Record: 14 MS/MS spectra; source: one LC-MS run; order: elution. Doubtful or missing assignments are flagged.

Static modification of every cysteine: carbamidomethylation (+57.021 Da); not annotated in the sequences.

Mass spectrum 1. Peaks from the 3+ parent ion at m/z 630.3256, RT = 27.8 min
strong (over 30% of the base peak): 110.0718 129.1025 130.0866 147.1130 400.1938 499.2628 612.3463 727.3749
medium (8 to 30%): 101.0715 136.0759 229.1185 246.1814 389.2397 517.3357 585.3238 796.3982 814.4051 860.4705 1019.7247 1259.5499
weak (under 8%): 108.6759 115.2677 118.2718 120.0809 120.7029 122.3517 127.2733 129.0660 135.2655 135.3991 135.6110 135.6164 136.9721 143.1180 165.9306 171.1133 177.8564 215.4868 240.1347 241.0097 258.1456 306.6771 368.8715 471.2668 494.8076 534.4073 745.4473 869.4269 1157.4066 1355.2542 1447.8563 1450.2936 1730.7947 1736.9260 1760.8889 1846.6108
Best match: RGGEVLDSSQDDIKLEK
P(correct): 0.99
Bonds covered: 11 of 16
From protein: ATP-dependent clpX-like chaperone, mitochondrial (Clpx, Q9JHS4)
Fragment ions:
101.0715,imm Q
129.1025,y1-H2O
130.0866,y1-NH3
147.1130,y1
229.1185,internal-EV
258.1456,y2-H2O
306.6771,b6 2+
389.2397,y3
400.1938,b4
471.2668,a5
499.2628,b5
517.3357,y4
612.3463,b6
727.3749,b7
745.4473,y6
796.3982,b8-H2O
814.4051,b8
860.4705,y7
1259.5499,b12

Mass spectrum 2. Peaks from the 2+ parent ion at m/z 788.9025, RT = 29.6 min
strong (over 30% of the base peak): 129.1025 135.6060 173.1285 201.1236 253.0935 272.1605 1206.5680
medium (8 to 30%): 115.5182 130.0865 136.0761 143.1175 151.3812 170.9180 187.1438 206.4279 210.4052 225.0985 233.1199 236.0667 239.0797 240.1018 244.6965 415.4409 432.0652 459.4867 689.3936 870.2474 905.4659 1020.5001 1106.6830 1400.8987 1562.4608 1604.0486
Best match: TVAVWDSETGERVK
P(correct): 0.90
Bonds covered: 6 of 13
From protein: U5 small nuclear ribonucleoprotein 40 kDa protein (Snrnp40, Q6PE01)
Fragment ions:
129.1025,y1-H2O
130.0865,y1-NH3
173.1285,a2
201.1236,b2
272.1605,b3
689.3936,y6
905.4659,y8
1020.5001,y9
1206.5680,y10

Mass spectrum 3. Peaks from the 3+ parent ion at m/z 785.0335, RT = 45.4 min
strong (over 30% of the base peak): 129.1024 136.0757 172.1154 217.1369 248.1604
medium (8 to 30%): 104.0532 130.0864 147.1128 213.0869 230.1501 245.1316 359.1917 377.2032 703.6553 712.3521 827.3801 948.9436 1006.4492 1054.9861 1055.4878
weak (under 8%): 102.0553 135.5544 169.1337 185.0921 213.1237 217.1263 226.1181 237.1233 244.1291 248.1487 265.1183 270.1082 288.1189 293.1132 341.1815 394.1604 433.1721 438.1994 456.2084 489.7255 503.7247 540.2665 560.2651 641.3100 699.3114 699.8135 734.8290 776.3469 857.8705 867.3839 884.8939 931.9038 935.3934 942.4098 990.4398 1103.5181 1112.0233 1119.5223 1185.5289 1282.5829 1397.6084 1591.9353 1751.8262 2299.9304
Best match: MLPDKDCRYALYDATYETK
P(correct): 0.99
Bonds covered: 13 of 18
From protein: Cofilin-1 (Cfl1, P18760)
Fragment ions:
102.0553,imm E
104.0532,imm M
129.1024,y1-H2O
130.0864,y1-NH3
136.0757,imm Y
147.1128,y1
185.0921,internal-PD-CO
213.0869,internal-PD
217.1369,a2
230.1501,y2-H2O
237.1233,internal-TY-CO
244.1291,internal-DK
245.1316,b2
248.1604,y2
265.1183,internal-TY
270.1082,internal-DAT-H2O
288.1189,internal-DAT
293.1132,internal-YE
341.1815,internal-PDK
359.1917,y3-H2O
377.2032,y3
394.1604,internal-TYE
456.2084,internal-PDKD
540.2665,y4
641.3100,y5
703.6553,y17 3+
712.3521,y6
827.3801,y7
884.8939,y14 2+
948.9436,y15 2+
990.4398,y8
1006.4492,y16 2+
1054.9861,y17 2+
1055.4878,y17 2+ 13C
1103.5181,y9

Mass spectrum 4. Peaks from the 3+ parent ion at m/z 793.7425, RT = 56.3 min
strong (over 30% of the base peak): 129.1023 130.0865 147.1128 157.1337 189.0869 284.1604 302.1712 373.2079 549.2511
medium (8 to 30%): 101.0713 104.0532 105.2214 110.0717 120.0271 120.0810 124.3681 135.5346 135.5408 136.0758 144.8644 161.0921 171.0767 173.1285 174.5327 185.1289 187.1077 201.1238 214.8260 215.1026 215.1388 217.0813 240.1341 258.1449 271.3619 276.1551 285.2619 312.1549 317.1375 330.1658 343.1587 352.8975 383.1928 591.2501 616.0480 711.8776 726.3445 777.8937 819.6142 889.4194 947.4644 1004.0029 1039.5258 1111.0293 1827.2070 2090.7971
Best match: TSIAIDTIINQKRFNDGTDEK
P(correct): 0.90
Bonds covered: 8 of 20
From protein: ATP synthase F(1) complex subunit alpha, mitochondrial (Atp5f1a, Q03265)
Fragment ions:
101.0713,imm Q
120.0810,imm F
129.1023,y1-H2O
130.0865,y1-NH3
147.1128,y1
157.1337,internal-IA-CO
161.0921,a2
171.0767,b2-H2O
173.1285,internal-SI-CO
185.1289,internal-IA
189.0869,b2
201.1238,internal-SI
215.1388,internal-TI
217.0813,internal-DT
258.1449,y2-H2O
276.1551,y2
284.1604,b3-H2O
302.1712,b3
312.1549,internal-IDT-H2O
330.1658,internal-IDT
373.2079,b4
549.2511,y5
726.3445,y12 2+
947.4644,y16 2+
1004.0029,y17 2+
1039.5258,y18 2+

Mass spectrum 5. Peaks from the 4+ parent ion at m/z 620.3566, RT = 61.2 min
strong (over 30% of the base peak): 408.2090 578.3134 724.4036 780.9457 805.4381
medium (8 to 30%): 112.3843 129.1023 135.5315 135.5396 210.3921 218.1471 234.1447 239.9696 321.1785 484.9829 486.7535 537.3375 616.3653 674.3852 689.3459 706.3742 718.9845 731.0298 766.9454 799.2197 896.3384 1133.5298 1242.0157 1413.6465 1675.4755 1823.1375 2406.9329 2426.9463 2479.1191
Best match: AAAPRKKPAGPSVSELIVQAVSSSK
P(correct): 0.90
Bonds covered: 9 of 24
From protein: Histone H1.1 (H1-1, P43275)
Fragment ions:
129.1023,y1-H2O
234.1447,y2
321.1785,y3
408.2090,y4
578.3134,y6
616.3653,b13 2+
689.3459,y7-NH3
706.3742,y7
724.4036,b15 2+
780.9457,b16 2+
805.4381,y8

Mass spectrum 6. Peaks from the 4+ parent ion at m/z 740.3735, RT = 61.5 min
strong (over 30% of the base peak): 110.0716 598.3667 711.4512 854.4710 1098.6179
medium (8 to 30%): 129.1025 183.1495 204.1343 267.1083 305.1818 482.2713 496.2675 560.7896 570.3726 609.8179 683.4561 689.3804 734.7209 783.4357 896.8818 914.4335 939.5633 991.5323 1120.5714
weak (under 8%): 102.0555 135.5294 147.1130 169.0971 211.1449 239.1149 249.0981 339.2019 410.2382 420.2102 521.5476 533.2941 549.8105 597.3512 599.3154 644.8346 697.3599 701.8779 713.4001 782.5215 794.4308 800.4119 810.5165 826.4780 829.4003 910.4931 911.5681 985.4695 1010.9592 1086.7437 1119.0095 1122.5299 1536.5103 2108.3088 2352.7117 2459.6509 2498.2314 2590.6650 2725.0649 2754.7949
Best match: RTVAGIIVEPIQSEGGDNHASDDFFRK
P(correct): 0.90
Bonds covered: 9 of 26
From protein: 4-aminobutyrate aminotransferase, mitochondrial (Abat, P61922)
Fragment ions:
102.0555,imm E
110.0716,imm H
129.1025,y1-H2O
147.1130,y1
339.2019,internal-PIQ
570.3726,a6
597.3512,y4
598.3667,b6
683.4561,a7
711.4512,b7
782.5215,a8
810.5165,b8
896.8818,y16-NH3 2+
911.5681,a9
914.4335,y7
939.5633,b9
985.4695,y8
1122.5299,y9
Likely co-fragmented peptide: RLEAELAAHEPAIQGVLDTGK [z=3] - y2 204.1343, y3 305.1818, y4 420.2102, y5 533.2941, b5 599.3154, y7 689.3804, b7 783.4357, b8 854.4710, b9 991.5323, y11 1098.6179, b10 1120.5714

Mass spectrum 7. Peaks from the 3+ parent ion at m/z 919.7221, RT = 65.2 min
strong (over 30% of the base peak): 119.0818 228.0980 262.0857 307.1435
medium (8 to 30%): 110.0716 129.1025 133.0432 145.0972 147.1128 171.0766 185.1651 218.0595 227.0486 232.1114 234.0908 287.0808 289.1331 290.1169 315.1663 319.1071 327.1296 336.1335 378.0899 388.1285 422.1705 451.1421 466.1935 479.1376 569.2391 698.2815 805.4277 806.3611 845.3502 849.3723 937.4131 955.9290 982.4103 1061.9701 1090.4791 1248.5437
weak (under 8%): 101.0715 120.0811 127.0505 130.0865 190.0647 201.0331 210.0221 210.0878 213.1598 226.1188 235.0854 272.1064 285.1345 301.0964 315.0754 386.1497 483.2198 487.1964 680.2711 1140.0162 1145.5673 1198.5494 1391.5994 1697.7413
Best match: TCGCVGPDNVPREFGEHFEFDCK
P(correct): 0.99
Bonds covered: 14 of 22
Fragment ions:
110.0716,imm H
120.0811,imm F
129.1025,y1-H2O
130.0865,y1-NH3
133.0432,imm C(cam)
147.1128,y1
190.0647,internal-CG-CO
218.0595,internal-CG
234.0908,a2
262.0857,b2
285.1345,internal-HF
289.1331,y2-H2O
290.1169,y2-NH3
301.0964,b3-H2O
307.1435,y2
319.1071,b3
327.1296,internal-PDN
378.0899,internal-CGC
422.1705,y3
451.1421,a4
479.1376,b4
569.2391,y4
680.2711,y5-H2O
698.2815,y5
845.3502,y6
849.3723,y13 2+
955.9290,y15 2+
982.4103,y7
1061.9701,y17 2+
1090.4791,y18 2+
1140.0162,y19 2+
1248.5437,y21 2+
1697.7413,y13

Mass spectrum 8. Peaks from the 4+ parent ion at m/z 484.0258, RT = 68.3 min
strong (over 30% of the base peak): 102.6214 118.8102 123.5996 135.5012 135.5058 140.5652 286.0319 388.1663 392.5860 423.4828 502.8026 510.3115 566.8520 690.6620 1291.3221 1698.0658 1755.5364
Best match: CVQSNIVLLTQAFRRK
P(correct): 0.60
Fragment ions:
388.1663,b3
510.3115,y8 2+
566.8520,y9 2+

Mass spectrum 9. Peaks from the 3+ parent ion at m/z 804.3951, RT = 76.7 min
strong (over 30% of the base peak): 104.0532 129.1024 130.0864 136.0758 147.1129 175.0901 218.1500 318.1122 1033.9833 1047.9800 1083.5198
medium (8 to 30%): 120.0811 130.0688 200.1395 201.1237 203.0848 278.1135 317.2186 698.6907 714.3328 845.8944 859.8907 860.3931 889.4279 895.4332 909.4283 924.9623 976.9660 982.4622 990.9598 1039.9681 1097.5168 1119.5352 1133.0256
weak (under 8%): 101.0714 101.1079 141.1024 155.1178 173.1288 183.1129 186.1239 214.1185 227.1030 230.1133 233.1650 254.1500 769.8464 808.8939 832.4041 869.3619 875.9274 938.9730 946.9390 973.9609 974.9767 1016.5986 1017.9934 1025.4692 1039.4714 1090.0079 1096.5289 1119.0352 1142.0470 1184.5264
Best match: MADMYTRLMASRQYVYNVAK
P(correct): 0.99
Bonds covered: 11 of 19
From protein: Isovaleryl-CoA dehydrogenase, mitochondrial (Ivd, Q9JHI5)
Fragment ions:
101.0714,imm Q
101.1079,imm K
104.0532,imm M
129.1024,y1-H2O
130.0864,y1-NH3
136.0758,imm Y
147.1129,y1
175.0901,a2
186.1239,internal-NV-CO
200.1395,y2-H2O
201.1237,y2-NH3
203.0848,b2
214.1185,internal-NV
218.1500,y2
278.1135,internal-YN
317.2186,y3
318.1122,b3
698.6907,y17 3+
714.3328,b12 2+
769.8464,b13-NH3 2+
859.8907,b14 2+
860.3931,b14 2+ 13C
869.3619,b7
909.4283,b15 2+
990.9598,b16 2+
1039.4714,b17-NH3 2+
1039.9681,b17-NH3 2+ 13C
1047.9800,b17 2+
1096.5289,y18-NH3 2+
1097.5168,b18 2+
1133.0256,b19 2+
1184.5264,b10

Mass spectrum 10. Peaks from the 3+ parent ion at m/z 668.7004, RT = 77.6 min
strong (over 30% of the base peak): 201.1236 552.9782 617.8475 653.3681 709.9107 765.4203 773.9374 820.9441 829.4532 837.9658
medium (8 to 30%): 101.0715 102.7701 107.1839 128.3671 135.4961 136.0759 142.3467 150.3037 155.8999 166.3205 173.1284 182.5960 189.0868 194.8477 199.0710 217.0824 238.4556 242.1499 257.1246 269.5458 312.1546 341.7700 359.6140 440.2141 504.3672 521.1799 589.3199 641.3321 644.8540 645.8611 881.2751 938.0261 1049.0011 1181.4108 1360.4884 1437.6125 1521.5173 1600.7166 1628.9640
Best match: ESLQQLAEVTREGFRLK
P(correct): 0.90
Bonds covered: 7 of 16
From protein: Glucosidase 2 subunit beta (Prkcsh, O08795)
Fragment ions:
101.0715,imm Q
173.1284,internal-SL-CO
189.0868,a2
199.0710,b2-H2O
201.1236,internal-SL
217.0824,b2
242.1499,internal-LQ
257.1246,internal-QQ
312.1546,b3-H2O
440.2141,b4-H2O
617.8475,y10 2+
644.8540,y11-NH3 2+
653.3681,y11 2+
709.9107,y12 2+
765.4203,y13-NH3 2+
773.9374,y13 2+
829.4532,y14-NH3 2+
837.9658,y14 2+
938.0261,y16 2+

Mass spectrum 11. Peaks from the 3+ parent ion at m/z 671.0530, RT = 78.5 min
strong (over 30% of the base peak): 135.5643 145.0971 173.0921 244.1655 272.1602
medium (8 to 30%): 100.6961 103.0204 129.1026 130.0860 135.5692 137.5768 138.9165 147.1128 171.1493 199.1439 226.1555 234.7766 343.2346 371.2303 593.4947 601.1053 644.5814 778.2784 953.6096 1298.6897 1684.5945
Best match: TAVVVGTVTDDVRILEVPK
P(correct): 0.90
Bonds covered: 7 of 18
From protein: Large ribosomal subunit protein eL18 (Rpl18, P35980)
Fragment ions:
129.1026,y1-H2O
130.0860,y1-NH3
145.0971,a2
147.1128,y1
171.1493,internal-VV-CO
173.0921,b2
199.1439,internal-VV
226.1555,y2-H2O
244.1655,y2
272.1602,b3
343.2346,y3
371.2303,b4
953.6096,y8

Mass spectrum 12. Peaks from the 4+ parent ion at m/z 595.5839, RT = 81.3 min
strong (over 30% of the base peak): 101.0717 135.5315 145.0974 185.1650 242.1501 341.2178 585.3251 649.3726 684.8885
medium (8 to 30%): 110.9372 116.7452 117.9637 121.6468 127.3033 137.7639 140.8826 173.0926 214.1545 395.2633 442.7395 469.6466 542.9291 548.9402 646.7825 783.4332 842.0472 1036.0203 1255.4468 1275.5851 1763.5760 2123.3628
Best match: VLQLINDNTATALSYGVFRRK
P(correct): 0.60
Fragment ions:
101.0717,imm Q
185.1650,a2
341.2178,b3
649.3726,y11 2+
684.8885,y12 2+
783.4332,y14-H2O 2+

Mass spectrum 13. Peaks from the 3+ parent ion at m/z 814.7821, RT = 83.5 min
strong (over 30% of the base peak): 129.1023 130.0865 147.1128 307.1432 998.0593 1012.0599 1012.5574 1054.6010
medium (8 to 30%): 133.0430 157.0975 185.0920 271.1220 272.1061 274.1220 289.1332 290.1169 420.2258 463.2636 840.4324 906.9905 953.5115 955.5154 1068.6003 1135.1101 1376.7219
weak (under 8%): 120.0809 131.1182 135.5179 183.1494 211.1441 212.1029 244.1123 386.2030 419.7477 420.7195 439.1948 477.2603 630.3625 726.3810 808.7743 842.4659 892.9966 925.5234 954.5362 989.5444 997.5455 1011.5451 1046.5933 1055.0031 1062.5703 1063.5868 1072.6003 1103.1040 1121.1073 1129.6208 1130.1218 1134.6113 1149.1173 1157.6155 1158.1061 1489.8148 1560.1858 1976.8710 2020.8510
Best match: SPNGTIRNILGGTVFREPIICK
P(correct): 0.99
Bonds covered: 13 of 21
From protein: Isocitrate dehydrogenase [NADP], mitochondrial (Idh2, P54071)
Fragment ions:
120.0809,imm F
129.1023,y1-H2O
130.0865,y1-NH3
133.0430,imm C(cam)
147.1128,y1
157.0975,a2
183.1494,internal-PI-CO
185.0920,b2
211.1441,internal-PI
212.1029,internal-PN
274.1220,internal-IC
289.1332,y2-H2O
290.1169,y2-NH3
307.1432,y2
386.2030,internal-NGTI
420.2258,y3
420.7195,b8 2+
439.1948,b5-H2O
477.2603,b9 2+
630.3625,y5
726.3810,b7
808.7743,parent-H2O 3+
840.4324,b8
842.4659,b16 2+
906.9905,b17 2+
925.5234,a9
953.5115,b9
955.5154,b18 2+
1012.0599,b19 2+
1012.5574,b19 2+ 13C
1062.5703,y8
1063.5868,y19-H2O 2+
1068.6003,b20 2+
1072.6003,y19 2+
1121.1073,y20-NH3 2+
1129.6208,y20 2+
1130.1218,y20 2+ 13C
1376.7219,y12
1489.8148,y13

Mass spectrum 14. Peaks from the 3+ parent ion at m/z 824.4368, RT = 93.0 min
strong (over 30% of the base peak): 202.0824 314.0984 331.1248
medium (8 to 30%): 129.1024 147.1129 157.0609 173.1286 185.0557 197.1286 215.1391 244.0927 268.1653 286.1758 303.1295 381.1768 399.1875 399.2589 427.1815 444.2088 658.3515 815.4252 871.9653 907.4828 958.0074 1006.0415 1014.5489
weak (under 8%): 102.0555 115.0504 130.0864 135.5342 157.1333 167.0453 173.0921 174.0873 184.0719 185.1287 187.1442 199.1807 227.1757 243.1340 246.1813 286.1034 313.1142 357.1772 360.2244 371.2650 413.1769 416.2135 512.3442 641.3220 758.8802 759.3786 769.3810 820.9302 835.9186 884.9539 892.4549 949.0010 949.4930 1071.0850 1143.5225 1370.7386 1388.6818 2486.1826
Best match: SNEILTAIIQGMRKEEPSNNVK
P(correct): 0.99
Bonds covered: 11 of 21
From protein: Importin subunit beta-1 (Kpnb1, P70168)
Fragment ions:
102.0555,imm E
129.1024,y1-H2O
130.0864,y1-NH3
147.1129,y1
157.1333,internal-AI-CO
173.0921,internal-TA
174.0873,a2
184.0719,b2-H2O
185.0557,b2-NH3
185.1287,internal-AI
187.1442,internal-LT-CO
197.1286,internal-LT-H2O
199.1807,internal-IL-CO
202.0824,b2
215.1391,internal-LT
227.1757,internal-IL
243.1340,internal-EI
244.0927,internal-NE
246.1813,y2
268.1653,internal-LTA-H2O
286.1758,internal-LTA
303.1295,a3
313.1142,b3-H2O
314.0984,b3-NH3
331.1248,b3
357.1772,internal-NEI
360.2244,y3
399.2589,internal-ILTA
413.1769,internal-PSNN
416.2135,a4
427.1815,b4-NH3
444.2088,b4
758.8802,y13 2+
759.3786,y13 2+ 13C
769.3810,y7-H2O
815.4252,y14 2+
871.9653,y15 2+
907.4828,b16 2+
949.0010,y17-H2O 2+
949.4930,y17-NH3 2+
958.0074,y17 2+
1006.0415,y18-NH3 2+
1014.5489,y18 2+
1071.0850,y19 2+

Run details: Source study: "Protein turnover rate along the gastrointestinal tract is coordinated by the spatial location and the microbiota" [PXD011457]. Source organism: Mus musculus. Experimental condition: fraction: SAX fraction pH 3. The proteins underwent trypsin digestion. Fragment ions were generated by HCD.